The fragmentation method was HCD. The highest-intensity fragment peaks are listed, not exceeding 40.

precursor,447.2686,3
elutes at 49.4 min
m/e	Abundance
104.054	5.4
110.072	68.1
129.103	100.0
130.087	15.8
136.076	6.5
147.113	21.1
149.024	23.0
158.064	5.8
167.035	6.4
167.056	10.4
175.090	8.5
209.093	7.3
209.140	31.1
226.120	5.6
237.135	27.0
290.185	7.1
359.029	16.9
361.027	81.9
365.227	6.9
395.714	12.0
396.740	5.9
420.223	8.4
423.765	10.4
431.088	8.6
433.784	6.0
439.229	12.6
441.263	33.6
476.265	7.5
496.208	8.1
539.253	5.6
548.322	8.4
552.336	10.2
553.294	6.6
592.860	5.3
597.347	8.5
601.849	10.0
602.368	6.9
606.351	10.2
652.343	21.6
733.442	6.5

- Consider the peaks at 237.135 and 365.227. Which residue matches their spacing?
  Subtraction gives 128.092, which matches the residue mass of lysine (K) (128.095).

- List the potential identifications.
  HVKELGKKSWK
Probability: 0.99

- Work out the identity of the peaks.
    110.072 immonium H
  129.103 y1-H2O
  130.087 y1-NH3
  147.113 y1
  209.140 a2
  237.135 b2
  365.227 b3
  396.740 b7++
  420.223 y3
  423.765 y7++
  441.263 parent-H2O+++
  476.265 b4-H2O
  548.322 y4
  552.336 y9++
  592.860 y10-H2O++
  597.347 b10++
  733.442 y6

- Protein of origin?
  Growth factor receptor-bound protein 10 (GRB10, Q13322), residues 298 to 308.